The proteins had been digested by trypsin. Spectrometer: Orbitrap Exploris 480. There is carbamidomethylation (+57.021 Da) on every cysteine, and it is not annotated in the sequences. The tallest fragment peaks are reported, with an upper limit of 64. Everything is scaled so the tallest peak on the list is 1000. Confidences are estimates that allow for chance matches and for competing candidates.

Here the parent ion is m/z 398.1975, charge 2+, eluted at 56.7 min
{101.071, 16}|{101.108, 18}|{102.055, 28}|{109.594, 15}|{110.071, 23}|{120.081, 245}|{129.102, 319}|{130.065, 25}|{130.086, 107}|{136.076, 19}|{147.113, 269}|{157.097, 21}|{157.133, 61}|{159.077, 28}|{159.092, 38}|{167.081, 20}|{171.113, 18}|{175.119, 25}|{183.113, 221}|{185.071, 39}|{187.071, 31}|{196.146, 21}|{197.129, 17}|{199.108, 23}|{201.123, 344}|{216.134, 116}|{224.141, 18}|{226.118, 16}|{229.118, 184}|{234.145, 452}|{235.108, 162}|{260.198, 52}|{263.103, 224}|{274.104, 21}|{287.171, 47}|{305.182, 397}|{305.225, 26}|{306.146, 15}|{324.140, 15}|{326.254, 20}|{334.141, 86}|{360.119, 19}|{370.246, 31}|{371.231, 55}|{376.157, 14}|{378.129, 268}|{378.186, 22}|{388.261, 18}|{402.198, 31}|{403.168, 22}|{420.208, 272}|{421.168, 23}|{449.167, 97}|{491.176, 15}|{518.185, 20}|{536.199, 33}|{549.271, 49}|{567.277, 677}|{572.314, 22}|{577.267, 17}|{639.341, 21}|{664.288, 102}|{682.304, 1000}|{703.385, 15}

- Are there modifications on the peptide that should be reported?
  None.

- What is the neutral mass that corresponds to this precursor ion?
  794.380 Da. Working: subtract the proton mass 1.00728 from the m/z, then multiply by 2.

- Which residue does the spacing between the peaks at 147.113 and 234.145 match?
  The gap amounts to 87.032; the matching residue is serine (S) at residue mass 87.032.

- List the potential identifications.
  LDFDASK
Reliability: 0.99
Runners-up: -

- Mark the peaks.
  y6: 682.30
y5: 567.28
y2: 234.15
y3: 305.18
a2: 201.12
y1-H2O: 129.10
y4: 420.21
y1: 147.11
int DFD: 378.13
immonium F: 120.08
int DF: 263.10
b2: 229.12
int DF-CO: 235.11
y2-H2O: 216.13
y1-NH3: 130.09
y6-H2O: 664.29
int DFDA: 449.17
int FDA: 334.14
y5-H2O: 549.27
y3-H2O: 287.17
int DA: 187.07
y4-H2O: 402.20
int AS: 159.08
int DAS: 274.10
immonium K: 101.11

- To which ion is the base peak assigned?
  The peak at m/z 682.304 comes from y6, that is, the last 6 residues (DFDASK), charge 1+.

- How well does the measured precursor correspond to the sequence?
  Expected m/z 398.1978; deviation -0.7 ppm.

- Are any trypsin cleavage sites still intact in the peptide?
  The peptide contains none.

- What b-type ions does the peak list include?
  b2.